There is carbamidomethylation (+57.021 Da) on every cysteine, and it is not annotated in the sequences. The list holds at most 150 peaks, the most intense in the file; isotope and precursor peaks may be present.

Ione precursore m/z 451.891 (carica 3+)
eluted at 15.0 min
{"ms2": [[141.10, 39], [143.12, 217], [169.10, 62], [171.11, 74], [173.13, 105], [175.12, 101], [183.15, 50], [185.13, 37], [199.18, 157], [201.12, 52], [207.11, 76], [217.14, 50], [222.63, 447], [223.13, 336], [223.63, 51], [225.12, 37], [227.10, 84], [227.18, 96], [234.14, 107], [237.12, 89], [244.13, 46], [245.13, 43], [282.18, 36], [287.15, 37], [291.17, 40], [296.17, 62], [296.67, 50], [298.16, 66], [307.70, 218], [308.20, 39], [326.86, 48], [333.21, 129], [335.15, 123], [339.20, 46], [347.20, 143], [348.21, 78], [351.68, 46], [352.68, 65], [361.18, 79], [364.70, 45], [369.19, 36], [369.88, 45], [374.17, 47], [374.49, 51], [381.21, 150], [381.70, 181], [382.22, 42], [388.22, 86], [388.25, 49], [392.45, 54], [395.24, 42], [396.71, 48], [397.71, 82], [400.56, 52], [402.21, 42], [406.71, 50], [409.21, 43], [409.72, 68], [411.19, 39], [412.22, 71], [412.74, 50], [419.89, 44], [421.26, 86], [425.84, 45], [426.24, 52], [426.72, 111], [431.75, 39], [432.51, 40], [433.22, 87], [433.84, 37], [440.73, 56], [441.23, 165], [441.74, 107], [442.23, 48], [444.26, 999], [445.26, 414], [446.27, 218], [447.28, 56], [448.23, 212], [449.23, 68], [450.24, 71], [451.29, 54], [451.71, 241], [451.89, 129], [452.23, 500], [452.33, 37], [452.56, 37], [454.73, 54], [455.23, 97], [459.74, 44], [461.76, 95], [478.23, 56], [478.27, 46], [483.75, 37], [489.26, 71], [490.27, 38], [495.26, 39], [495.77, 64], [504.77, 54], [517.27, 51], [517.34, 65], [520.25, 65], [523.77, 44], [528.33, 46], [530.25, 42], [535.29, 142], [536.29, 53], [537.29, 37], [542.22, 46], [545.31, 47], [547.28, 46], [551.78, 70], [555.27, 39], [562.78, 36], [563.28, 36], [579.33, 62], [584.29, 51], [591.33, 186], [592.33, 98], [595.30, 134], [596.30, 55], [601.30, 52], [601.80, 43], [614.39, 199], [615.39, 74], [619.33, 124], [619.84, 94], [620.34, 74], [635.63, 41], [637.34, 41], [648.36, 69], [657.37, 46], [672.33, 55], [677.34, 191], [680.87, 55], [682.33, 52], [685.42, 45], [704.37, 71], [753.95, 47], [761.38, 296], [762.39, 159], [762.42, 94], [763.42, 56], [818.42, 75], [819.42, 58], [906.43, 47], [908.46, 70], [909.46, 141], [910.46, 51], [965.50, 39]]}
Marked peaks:
175.12 → y1 +R
335.15 → y2 +C
448.23 → y3 +L
595.30 → y4 +F
298.16 → y4++
682.33 → y5 +S
237.12 → b3++ +K(gg)ET
530.25 → b4 +G
601.30 → b5 +A
672.33 → b6 +A
906.43 → b8 +SF
455.23 → b3-H2O
596.30 → y4 isotope
Possible peptides:
1) K(gg)ETGAASFLCR (confidence 90%)
Calculated monoisotopic mass: 1352.6507 Da; Explained intensity: 8%; Bond coverage: 8 of 10; Measured neutral mass: 1352.651 Da

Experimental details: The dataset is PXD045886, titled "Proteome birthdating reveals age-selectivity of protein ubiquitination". Taxon: Homo sapiens. Experimental condition: treatment: vehicle (DMSO). Enzyme used for proteolysis: trypsin. Run on Orbitrap Fusion Lumos, fragmented with HCD.